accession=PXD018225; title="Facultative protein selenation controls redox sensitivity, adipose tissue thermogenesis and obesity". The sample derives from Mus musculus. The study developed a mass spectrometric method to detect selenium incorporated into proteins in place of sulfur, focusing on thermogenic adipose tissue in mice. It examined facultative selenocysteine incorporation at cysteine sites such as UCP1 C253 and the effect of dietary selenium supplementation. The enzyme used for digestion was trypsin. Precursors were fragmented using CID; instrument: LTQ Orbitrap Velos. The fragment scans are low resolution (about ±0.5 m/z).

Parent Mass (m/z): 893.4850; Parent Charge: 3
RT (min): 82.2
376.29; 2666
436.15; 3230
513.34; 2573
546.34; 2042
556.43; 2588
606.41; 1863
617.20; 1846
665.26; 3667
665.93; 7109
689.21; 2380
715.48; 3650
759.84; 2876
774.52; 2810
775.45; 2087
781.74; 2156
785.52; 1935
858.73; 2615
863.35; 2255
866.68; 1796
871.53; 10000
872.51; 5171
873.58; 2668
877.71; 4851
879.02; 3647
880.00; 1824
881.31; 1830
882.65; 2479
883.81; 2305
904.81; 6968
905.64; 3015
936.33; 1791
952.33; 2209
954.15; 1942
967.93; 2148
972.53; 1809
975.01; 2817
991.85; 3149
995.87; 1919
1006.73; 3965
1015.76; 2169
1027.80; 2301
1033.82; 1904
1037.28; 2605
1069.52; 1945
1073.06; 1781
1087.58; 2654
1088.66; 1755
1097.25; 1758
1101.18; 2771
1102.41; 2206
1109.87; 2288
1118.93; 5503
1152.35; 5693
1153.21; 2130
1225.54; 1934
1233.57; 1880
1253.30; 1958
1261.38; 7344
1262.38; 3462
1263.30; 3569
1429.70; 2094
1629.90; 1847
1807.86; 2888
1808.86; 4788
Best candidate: [TMT6plex]-GLLPNQYGQEVYDTPPMAVK[TMT6plex] (probable, 90%)
Calculated mass: 2677.4191 Da
Share of listed intensity explained: 32%
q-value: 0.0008
Taxon: Mus musculus
Observed mass: 2677.433 Da
Fragment annotation: y1 = 376.29, y6(2+) = 436.15, b3 = 513.34, y3 = 546.34, b10(2+) = 665.26, y5 = 774.52, y6 = 871.53, y6 13C = 872.51, b14(2+) = 904.81, y7 = 972.53, b7 = 1015.76, y8-H2O = 1069.52, y8 = 1087.58, y8 13C = 1088.66, b19(2+) = 1152.35, y9-NH3 = 1233.57, b14 = 1807.86